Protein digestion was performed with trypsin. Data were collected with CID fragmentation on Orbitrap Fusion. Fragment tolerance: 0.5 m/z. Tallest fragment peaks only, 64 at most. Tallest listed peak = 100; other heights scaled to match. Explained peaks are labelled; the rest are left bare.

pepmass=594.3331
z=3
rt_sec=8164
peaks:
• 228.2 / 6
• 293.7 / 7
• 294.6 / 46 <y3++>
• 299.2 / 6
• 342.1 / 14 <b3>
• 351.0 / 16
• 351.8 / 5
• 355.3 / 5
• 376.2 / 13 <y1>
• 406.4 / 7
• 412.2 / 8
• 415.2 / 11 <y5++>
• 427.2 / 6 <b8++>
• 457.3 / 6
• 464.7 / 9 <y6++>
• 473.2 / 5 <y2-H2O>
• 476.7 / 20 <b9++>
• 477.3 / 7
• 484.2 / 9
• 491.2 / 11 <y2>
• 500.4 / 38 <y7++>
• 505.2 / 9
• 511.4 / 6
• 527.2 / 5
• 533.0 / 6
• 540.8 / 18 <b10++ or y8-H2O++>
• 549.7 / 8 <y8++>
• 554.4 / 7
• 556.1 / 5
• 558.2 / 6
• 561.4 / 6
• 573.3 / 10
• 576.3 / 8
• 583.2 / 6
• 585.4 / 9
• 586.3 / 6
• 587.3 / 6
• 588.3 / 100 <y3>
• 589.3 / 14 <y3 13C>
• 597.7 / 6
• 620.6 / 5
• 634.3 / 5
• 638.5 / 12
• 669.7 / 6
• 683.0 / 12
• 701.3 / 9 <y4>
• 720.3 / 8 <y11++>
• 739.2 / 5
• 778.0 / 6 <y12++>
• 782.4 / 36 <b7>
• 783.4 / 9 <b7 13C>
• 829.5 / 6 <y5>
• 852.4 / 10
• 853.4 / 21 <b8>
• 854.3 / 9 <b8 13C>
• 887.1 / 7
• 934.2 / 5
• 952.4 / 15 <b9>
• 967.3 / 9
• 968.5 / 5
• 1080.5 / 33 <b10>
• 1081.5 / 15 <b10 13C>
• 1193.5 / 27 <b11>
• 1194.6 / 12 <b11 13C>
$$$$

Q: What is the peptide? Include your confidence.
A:
1. LLDPEDVAVQLPDK(tmt) | very strong

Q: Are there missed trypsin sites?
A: None present.

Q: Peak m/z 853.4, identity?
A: The peak at m/z 853.4 belongs to b8, i.e. the first 8 residues (LLDPEDVA), charge 1+.

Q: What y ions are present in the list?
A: y1, y2, y3, y4, y5, y6, y7, y8, y11 and y12.